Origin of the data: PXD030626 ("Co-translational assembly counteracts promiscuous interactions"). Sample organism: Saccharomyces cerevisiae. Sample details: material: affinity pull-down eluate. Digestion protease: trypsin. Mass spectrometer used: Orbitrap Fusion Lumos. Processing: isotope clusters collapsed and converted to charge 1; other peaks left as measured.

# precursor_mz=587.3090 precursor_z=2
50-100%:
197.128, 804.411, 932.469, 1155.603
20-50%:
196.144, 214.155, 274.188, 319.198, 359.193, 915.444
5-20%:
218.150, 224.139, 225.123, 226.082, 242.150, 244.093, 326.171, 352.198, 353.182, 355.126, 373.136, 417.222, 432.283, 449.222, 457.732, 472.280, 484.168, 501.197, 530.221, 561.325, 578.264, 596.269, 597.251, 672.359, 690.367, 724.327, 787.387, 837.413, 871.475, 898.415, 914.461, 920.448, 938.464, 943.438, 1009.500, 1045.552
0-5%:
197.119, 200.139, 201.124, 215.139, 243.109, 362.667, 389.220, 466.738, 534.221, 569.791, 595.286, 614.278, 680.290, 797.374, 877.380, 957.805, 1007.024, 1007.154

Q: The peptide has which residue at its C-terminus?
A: Lysine (K)

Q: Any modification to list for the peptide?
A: Negative.

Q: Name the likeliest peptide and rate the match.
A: QIQNEEITAK
Probability: 0.99
Other possibilities: none

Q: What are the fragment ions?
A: [(218.150, "y2"), (319.198, "y3"), (432.283, "y4"), (561.325, "y5"), (690.367, "y6"), (804.411, "y7"), (932.469, "y8"), (466.738, "y8 2+"), (1045.552, "y9"), (242.150, "b2"), (200.139, "y2-H2O"), (201.124, "y2-NH3"), (672.359, "y6-H2O"), (787.387, "y7-NH3"), (914.461, "y8-H2O"), (915.444, "y8-NH3"), (457.732, "y8-H2O 2+"), (224.139, "b2-H2O"), (225.123, "b2-NH3"), (352.198, "b3-H2O"), (353.182, "b3-NH3"), (595.286, "b5-H2O"), (596.269, "b5-NH3"), (724.327, "b6-H2O"), (837.413, "b7-H2O"), (938.464, "b8-H2O"), (1009.500, "b9-H2O"), (214.155, "a2"), (197.128, "int. IT-H2O"), (215.139, "int. IT"), (226.082, "int. NE-H2O"), (243.109, "int. QN"), (244.093, "int. NE"), (355.126, "int. NEE-H2O"), (373.136, "int. NEE"), (501.197, "int. QNEE")]